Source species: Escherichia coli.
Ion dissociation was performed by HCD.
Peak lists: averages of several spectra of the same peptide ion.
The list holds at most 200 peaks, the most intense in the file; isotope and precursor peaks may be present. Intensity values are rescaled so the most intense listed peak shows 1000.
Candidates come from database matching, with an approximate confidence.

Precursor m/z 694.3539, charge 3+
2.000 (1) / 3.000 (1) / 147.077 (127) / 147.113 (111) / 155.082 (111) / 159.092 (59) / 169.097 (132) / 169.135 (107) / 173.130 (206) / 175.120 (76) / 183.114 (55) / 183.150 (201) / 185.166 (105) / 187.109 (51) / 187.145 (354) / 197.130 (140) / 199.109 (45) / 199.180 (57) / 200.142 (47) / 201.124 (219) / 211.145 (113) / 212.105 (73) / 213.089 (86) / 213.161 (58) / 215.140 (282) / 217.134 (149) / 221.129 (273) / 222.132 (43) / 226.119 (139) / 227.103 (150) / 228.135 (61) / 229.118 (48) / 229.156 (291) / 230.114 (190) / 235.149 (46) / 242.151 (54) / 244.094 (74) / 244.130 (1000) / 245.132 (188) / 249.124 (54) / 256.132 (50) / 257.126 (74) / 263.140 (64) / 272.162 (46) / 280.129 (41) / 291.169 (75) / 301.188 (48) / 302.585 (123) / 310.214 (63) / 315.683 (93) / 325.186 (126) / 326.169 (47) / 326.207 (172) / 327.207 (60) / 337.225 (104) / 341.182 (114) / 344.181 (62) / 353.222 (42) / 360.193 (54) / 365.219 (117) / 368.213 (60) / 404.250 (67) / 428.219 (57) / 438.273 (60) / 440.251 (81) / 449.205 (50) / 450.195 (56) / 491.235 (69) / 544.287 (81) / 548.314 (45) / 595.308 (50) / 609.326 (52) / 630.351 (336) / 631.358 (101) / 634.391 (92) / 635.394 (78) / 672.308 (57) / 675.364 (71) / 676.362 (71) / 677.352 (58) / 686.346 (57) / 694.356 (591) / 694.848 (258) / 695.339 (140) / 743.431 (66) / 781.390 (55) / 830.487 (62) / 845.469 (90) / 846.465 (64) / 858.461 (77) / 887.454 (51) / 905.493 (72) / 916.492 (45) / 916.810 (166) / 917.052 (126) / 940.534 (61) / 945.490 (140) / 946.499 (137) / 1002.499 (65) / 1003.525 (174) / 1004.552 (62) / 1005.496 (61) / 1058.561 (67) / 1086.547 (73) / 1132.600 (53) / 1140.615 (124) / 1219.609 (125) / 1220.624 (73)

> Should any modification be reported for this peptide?
No modifications to list.

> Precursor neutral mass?
2080.040 Da, which is the difference m/z − 1.00728 multiplied by 3.

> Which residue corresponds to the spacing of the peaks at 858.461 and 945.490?
For a gap of 87.029, the match is serine (S), with residue mass 87.032.

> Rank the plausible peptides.
1) TLMDQYGLTLSDLPEIGSK, probability 0.99

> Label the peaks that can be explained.
147.113: y1; 291.169: y3; 404.250: y4; 630.351: y6; 315.683: y6(2+); 743.431: y7; 858.461: y8; 945.490: y9; 1058.561: y10; 215.140: b2; 197.130: b2-18; 187.145: a2; 694.356: parent(3+); 631.358: y6 13C; 946.499: y9 13C